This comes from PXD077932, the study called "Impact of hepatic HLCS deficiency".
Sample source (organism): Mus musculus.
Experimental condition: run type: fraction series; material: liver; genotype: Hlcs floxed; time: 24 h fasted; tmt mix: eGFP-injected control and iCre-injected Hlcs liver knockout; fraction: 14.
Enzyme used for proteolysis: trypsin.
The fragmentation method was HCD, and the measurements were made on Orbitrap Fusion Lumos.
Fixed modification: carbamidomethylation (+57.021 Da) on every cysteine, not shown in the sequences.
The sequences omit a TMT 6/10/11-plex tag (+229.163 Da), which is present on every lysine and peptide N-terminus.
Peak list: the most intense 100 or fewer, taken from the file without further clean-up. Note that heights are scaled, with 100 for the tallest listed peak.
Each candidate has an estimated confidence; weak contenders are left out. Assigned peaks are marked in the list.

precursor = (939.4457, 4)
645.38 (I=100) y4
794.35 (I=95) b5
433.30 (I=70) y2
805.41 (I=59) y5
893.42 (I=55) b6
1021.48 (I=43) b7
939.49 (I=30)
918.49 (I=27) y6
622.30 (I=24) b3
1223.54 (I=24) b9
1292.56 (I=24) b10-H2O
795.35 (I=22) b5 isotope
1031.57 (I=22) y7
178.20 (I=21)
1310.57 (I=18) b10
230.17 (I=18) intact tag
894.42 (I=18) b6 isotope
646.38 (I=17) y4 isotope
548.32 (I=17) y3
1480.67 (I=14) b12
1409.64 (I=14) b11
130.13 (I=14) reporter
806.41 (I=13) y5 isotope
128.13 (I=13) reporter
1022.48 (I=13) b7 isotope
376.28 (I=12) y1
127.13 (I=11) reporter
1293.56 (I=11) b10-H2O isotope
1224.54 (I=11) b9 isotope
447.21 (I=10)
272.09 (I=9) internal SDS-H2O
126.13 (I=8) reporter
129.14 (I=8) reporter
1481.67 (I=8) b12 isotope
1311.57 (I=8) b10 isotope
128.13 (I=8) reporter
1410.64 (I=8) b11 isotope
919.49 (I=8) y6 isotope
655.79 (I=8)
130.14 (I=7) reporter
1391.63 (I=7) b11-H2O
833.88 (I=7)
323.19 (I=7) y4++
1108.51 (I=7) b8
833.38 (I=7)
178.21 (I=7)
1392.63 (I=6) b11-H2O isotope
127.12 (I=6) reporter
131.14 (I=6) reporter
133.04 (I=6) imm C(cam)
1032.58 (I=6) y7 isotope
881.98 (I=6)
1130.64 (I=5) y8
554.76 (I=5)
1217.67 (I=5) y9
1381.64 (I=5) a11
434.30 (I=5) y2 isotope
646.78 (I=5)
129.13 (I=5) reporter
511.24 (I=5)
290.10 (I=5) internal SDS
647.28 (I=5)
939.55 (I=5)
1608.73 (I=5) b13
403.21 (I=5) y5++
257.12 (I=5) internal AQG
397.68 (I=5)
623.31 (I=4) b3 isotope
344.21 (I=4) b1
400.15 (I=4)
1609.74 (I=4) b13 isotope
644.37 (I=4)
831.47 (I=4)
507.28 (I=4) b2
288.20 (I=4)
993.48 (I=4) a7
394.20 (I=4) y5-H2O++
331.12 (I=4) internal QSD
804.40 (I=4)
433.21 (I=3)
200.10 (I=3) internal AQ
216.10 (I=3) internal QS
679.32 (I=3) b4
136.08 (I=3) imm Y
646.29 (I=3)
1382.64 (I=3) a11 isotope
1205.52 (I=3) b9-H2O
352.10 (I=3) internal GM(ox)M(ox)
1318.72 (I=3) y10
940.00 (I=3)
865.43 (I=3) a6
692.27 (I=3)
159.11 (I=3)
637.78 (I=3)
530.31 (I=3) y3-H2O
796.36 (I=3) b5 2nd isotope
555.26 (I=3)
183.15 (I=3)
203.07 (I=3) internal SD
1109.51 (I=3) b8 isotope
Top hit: NYDGDVQSDSVAQGYGSLGM(ox)M(ox)TSVLICPDGK (firm, 99%)
Formula: C152[13C]8H254N38[15N]2O57S3
Theoretical neutral mass: 3753.7578 Da
Mass error: -1.1 ppm
Explained intensity: 86%
Protein: Isocitrate dehydrogenase [NADP] cytoplasmic (Idh1, O88844)
Location: 271-301
Species: Mus musculus